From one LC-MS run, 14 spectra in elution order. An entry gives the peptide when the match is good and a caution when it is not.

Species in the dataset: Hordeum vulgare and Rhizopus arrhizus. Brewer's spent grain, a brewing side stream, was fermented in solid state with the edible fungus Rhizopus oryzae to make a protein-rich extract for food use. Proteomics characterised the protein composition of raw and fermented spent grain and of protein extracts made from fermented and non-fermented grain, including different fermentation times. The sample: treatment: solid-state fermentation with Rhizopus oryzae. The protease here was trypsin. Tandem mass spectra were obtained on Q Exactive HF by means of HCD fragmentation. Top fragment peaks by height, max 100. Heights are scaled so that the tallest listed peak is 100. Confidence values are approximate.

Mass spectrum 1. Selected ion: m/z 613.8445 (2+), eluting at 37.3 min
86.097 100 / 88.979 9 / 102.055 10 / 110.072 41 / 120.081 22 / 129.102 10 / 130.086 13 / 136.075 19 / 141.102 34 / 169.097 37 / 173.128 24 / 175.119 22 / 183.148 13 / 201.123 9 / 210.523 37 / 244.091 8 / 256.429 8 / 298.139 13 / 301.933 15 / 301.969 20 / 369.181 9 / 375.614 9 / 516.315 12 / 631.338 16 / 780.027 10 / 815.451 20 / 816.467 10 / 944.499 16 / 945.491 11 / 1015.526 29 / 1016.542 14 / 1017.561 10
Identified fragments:
immonium L/I: 86.097
immonium E: 102.055
y1: 175.119
a2: 183.148
int PAE: 298.139
y4: 516.315
y5: 631.338
y7: 815.451
y8: 944.499
y9: 1015.526
Match: IPAEALDVIER isolated at M+1
Confidence: confident, 99%
Source protein: Predicted protein (LOC123449476, F2CZ51); Species: Hordeum vulgare

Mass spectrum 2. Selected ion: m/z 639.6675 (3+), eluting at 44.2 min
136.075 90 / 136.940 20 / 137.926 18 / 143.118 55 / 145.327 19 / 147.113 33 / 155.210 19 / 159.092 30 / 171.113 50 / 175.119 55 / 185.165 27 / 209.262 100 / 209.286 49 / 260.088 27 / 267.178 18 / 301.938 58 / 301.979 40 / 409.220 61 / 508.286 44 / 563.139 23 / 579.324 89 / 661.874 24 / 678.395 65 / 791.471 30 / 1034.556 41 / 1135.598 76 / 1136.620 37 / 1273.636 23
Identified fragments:
a2: 143.118
b2: 171.113
y1: 175.119
int GDS: 260.088
y3: 409.220
y4: 508.286
y5: 579.324
y6: 678.395
y7: 791.471
y9: 1034.556
y10: 1135.598
Match: IGDSLSAHTNELVAVFSR isolated at M+1
Confidence: confident, 99%
Source protein: Sucrose synthase (LOC123425299, A0A8I6WSD4); Species: Hordeum vulgare

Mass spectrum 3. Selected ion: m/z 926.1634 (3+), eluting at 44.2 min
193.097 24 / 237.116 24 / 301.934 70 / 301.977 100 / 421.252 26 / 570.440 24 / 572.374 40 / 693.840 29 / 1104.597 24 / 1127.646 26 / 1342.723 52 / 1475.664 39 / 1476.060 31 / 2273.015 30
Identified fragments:
b4: 421.252
y6: 572.374
y11: 1127.646
y13: 1342.723
Match: VALHYGTGTISGYISQDNVQVGGLVVK isolated at M+1
Confidence: possible, 60%

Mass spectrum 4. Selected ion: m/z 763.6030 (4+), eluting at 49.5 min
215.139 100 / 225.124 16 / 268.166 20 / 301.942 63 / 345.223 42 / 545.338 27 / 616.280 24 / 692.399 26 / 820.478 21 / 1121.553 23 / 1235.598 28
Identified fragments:
a2: 215.139
b2-H2O: 225.124
y3: 345.223
y5: 545.338
y6: 692.399
y7: 820.478
y9: 1121.553
y10: 1235.598
Match: EIASGYDHVSVDEFEHNWDQFSIVAR isolated at M+1
Confidence: possible, 55%

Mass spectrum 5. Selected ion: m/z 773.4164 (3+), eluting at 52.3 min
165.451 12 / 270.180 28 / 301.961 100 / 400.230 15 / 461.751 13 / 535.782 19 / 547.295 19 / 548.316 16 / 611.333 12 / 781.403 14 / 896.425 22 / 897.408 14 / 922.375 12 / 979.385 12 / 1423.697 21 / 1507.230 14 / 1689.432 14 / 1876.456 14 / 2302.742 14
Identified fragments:
b3: 270.180
y4: 400.230
y5: 547.295
y7: 781.403
y8: 896.425
Match: GVLVSPVLEPGATTVDAYFPAGR isolated at M+2
Confidence: possible, 60%

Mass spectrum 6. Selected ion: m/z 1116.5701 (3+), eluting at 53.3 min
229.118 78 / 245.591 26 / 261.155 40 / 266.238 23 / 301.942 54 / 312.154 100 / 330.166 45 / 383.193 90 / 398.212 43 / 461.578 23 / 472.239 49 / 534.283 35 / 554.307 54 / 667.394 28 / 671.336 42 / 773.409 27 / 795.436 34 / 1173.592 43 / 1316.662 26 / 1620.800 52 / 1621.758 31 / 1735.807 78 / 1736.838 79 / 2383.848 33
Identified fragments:
b2: 229.118
y2: 261.155
b3-H2O: 312.154
b3: 330.166
b4-H2O: 383.193
y3: 398.212
b5: 472.239
y5: 554.307
y6: 667.394
b7: 671.336
y16-H2O++: 773.409
y8: 795.436
y12: 1173.592
y17: 1620.800
y18: 1735.807
Match: DLTAAQAQIEVVTTAVN[+0.9840]GFTAASGYAGALGVHNK isolated at M+1
Confidence: probable, 85%
Source protein: Hydrophobic surface binding protein (G6F51_010688, A0A9P7C604); Species: Rhizopus oryzae

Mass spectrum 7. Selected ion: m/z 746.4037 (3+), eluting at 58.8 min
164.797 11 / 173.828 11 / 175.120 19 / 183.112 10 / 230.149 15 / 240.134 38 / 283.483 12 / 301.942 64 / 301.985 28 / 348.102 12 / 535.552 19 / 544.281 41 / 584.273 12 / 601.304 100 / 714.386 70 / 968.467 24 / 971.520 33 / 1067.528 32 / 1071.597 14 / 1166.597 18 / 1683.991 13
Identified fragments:
y1: 175.120
y5: 544.281
y6-NH3: 584.273
y6: 601.304
y7: 714.386
b10: 968.467
y10: 971.520
b11: 1067.528
b12: 1166.597
Match: TGINPAEIGDVVVGTVLGPGSQR isolated at M+1
Confidence: probable, 90%
Source protein: acetyl-CoA C-acyltransferase (F2CXK6); Species: Hordeum vulgare

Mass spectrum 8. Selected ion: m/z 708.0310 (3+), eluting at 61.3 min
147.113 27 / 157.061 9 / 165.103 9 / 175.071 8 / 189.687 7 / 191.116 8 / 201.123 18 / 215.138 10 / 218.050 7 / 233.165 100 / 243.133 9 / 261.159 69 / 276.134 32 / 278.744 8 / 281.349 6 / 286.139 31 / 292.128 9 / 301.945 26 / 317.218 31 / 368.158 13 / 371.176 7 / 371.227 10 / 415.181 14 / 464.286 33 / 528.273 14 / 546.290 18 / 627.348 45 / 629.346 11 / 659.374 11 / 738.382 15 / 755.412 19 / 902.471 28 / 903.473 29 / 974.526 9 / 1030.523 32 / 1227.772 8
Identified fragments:
y1: 147.113
int SS-H2O: 157.061
int SS: 175.071
int IE-CO: 215.138
a2: 233.165
int IE: 243.133
b2: 261.159
int FQ: 276.134
int IGD: 286.139
int QY: 292.128
y3: 317.218
int YFG: 368.158
int GDIE: 415.181
y4: 464.286
b5-H2O: 528.273
b5: 546.290
y5: 627.348
b6: 659.374
y6-NH3: 738.382
y6: 755.412
y7: 902.471
y7 iso1: 903.473
y9: 1030.523
Match: FLIGDIESSQGAFQYFGLK isolated at M+2
Confidence: confident, 99%
Source protein: Protein disulfide-isomerase (PDI, P80284); Species: Hordeum vulgare

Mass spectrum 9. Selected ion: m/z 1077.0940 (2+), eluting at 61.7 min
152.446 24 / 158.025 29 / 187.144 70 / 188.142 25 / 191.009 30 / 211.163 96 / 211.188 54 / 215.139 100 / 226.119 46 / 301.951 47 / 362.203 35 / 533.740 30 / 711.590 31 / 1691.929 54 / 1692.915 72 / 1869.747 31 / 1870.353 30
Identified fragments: -
Match: unknown

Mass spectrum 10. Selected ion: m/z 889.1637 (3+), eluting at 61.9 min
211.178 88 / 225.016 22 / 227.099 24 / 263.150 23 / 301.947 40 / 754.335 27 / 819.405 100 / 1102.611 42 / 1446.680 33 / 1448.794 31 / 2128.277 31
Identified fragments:
y8: 819.405
y11: 1102.611
Match: ISTPTAQLGLPELQLGIIPGFGGTQR isolated at M+1
Confidence: possible, 60%

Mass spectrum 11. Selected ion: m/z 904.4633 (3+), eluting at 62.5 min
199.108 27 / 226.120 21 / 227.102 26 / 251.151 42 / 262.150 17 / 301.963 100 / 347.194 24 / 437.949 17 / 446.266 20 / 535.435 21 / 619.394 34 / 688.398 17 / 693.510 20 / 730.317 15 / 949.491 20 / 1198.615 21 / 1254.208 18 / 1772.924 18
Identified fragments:
b2: 251.151
y3: 347.194
y4: 446.266
b6: 619.394
y6: 688.398
y8: 949.491
Match: IHIVGVFTEFSGPEFTNFLEVAEK isolated at M+1
Confidence: probable, 85%
Source protein: Protein disulfide-isomerase (PDI, P80284); Species: Hordeum vulgare

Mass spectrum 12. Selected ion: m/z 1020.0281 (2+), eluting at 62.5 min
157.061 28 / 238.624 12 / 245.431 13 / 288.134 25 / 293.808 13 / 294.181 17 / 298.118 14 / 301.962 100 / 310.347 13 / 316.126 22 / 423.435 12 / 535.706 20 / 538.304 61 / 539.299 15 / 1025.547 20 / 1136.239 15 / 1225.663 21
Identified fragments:
a2: 288.134
y2: 294.181
b2-H2O: 298.118
b2: 316.126
y4: 538.304
y9: 1025.547
y11: 1225.663
Match: EWIGN[+0.9840]GGVTVSSISLPFFK
Confidence: probable, 85%

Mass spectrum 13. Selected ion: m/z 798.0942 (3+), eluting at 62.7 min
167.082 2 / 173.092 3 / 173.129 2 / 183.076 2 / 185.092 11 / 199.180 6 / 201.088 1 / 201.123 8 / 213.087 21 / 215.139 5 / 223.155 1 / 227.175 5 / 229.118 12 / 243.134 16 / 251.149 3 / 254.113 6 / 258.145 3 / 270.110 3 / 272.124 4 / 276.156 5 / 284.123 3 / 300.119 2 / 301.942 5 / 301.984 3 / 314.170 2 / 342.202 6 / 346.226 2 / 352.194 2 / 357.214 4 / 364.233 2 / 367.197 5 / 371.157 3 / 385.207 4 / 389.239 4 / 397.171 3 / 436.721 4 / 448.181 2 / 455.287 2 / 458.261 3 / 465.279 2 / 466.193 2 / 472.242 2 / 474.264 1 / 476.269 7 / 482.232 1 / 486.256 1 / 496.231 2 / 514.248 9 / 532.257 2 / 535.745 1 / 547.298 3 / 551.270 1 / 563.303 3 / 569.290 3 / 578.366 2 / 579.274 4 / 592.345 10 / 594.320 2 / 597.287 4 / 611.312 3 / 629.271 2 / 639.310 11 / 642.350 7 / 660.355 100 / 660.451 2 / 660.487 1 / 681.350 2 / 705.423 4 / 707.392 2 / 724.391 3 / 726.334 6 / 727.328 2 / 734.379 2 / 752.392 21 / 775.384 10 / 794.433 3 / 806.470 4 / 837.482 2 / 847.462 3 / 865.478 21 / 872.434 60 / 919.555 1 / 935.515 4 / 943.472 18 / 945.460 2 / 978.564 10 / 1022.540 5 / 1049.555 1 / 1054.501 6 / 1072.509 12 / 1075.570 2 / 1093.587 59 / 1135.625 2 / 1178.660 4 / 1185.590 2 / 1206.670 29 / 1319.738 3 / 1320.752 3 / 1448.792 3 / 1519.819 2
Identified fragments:
int PS-H2O: 167.082
int EA-CO: 173.092
int SL-CO: 173.129
int EA-H2O: 183.076
int PS: 185.092
int LL-CO: 199.180
int EA: 201.088
int SL: 201.123
int PD: 213.087
int TI: 215.139
int IH-CO: 223.155
int LL: 227.175
int LD: 229.118
int LE: 243.134
int IH: 251.149
int PSS-H2O: 254.113
y2-H2O: 258.145
b3-H2O: 270.110
int PSS: 272.124
y2: 276.156
int APD: 284.123
int DPS: 300.119
int LEA: 314.170
int LLD: 342.202
int IHL: 364.233
b4-H2O: 371.157
int PSSL: 385.207
y3: 389.239
int PDPS: 397.171
y8++: 436.721
int LLLD: 455.287
y4-H2O: 458.261
int TIHL: 465.279
y9++: 472.242
y4: 476.269
int PSSLE: 514.248
b10++: 547.298
y5: 563.303
int PDPSSL: 597.287
a6: 611.312
b6: 639.310
y6-H2O: 642.350
y6: 660.355
b7-H2O: 734.379
b7: 752.392
y7: 775.384
a8: 837.482
b8-H2O: 847.462
b8: 865.478
y8: 872.434
y9: 943.472
b9: 978.564
b20-H2O++: 1049.555
y10-H2O: 1054.501
y10: 1072.509
b10-H2O: 1075.570
b10: 1093.587
y11: 1185.590
b11: 1206.670
b13: 1448.792
b14: 1519.819
Match: ASETIHLLLDLLEAPDPSSLEK isolated at M+1
Confidence: confident, 99%
Source protein: Sucrose synthase 2 (SS2, P31923); Species: Hordeum vulgare

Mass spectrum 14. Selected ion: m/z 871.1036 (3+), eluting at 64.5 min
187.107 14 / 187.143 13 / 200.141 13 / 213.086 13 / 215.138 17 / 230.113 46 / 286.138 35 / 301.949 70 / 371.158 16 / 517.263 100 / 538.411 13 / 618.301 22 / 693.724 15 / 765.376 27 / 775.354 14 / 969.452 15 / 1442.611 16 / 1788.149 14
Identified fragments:
int VS: 187.107
int TL-CO: 187.143
int TL: 215.138
b3: 286.138
y5: 517.263
y6: 618.301
y7: 765.376
y9: 969.452
y14: 1442.611
Match: GLDVSTLLAANLGSVDDGFFTPGSEK isolated at M+1
Confidence: possible, 60%